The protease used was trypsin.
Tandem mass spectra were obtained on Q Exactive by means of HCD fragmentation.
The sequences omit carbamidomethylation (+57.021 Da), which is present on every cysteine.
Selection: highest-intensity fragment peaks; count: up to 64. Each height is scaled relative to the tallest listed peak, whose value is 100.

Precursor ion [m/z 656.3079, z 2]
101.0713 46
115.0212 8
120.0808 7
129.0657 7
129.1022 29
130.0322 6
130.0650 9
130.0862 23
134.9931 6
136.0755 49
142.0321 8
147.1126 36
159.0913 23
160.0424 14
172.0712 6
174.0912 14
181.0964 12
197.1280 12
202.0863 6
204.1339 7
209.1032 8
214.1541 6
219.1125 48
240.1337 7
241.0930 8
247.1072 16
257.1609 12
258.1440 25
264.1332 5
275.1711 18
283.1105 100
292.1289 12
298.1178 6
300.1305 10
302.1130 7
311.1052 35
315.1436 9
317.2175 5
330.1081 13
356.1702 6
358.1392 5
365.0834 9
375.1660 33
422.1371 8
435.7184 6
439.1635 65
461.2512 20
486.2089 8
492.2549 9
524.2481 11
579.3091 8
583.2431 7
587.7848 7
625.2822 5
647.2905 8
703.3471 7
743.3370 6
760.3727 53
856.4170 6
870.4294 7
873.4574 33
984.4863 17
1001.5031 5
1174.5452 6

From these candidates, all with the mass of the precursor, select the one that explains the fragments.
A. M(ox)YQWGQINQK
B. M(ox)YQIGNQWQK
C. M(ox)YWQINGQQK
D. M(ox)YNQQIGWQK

Answer: B (M(ox)YQIGNQWQK). Matching b and y ions: 6 for A, 8 for B, 4 for C and 5 for D.

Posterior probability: 0.99
Labelled peaks:
- immonium Q, 101.0713
- y1-18, 129.1022
- y1-17, 130.0862
- immonium Y, 136.0755
- y1, 147.1126
- immonium W, 159.0913
- internal GN, 172.0712
- b2-64, 247.1072
- y2-18, 257.1609
- y2-17, 258.1440
- internal YQ-28, 264.1332
- y2, 275.1711
- a2, 283.1105
- internal YQ, 292.1289
- internal GNQ, 300.1305
- b2, 311.1052
- internal QW, 315.1436
- b3-64, 375.1660
- b3-17, 422.1371
- b3, 439.1635
- y3, 461.2512
- internal GNQW, 486.2089
- y5, 703.3471
- y6, 760.3727
- y7, 873.4574
- y8-17, 984.4863